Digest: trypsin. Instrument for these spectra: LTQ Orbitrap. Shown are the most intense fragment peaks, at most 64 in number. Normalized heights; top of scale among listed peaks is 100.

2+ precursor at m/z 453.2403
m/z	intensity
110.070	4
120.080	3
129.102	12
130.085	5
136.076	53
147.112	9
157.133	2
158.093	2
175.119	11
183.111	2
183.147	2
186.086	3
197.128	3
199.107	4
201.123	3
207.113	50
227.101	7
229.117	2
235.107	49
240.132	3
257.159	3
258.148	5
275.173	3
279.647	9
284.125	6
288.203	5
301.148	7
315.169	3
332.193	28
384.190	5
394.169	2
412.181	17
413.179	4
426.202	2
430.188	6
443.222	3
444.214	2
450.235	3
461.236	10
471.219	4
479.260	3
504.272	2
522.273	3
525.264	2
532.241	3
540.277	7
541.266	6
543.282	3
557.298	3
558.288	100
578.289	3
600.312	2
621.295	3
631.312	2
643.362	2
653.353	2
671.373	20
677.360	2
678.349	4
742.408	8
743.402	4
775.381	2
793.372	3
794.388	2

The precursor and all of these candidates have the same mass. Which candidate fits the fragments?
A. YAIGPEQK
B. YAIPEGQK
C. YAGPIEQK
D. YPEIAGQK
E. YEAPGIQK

B. Matched b and y ion counts: 8 for A, 10 for B, 6 for C, 5 for D and 4 for E.

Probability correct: 0.99
Fragment matches: 129.102 is y1-H2O | 130.085 is y1-NH3 | 136.076 is imm. Y | 147.112 is y1 | 158.093 is int(GQ-CO) | 186.086 is int(GQ) | 199.107 is int(PE-CO) | 207.113 is a2 | 227.101 is int(PE) | 235.107 is b2 | 257.159 is y2-H2O | 258.148 is y2-NH3 | 275.173 is y2 | 279.647 is y5++ | 284.125 is int(PEG) | 315.169 is y3-NH3 | 332.193 is y3 | 412.181 is int(PEGQ) | 443.222 is y4-H2O | 444.214 is y4-NH3 | 461.236 is y4 | 540.277 is y5-H2O | 541.266 is y5-NH3 | 558.288 is y5 | 631.312 is b6 | 671.373 is y6 | 742.408 is y7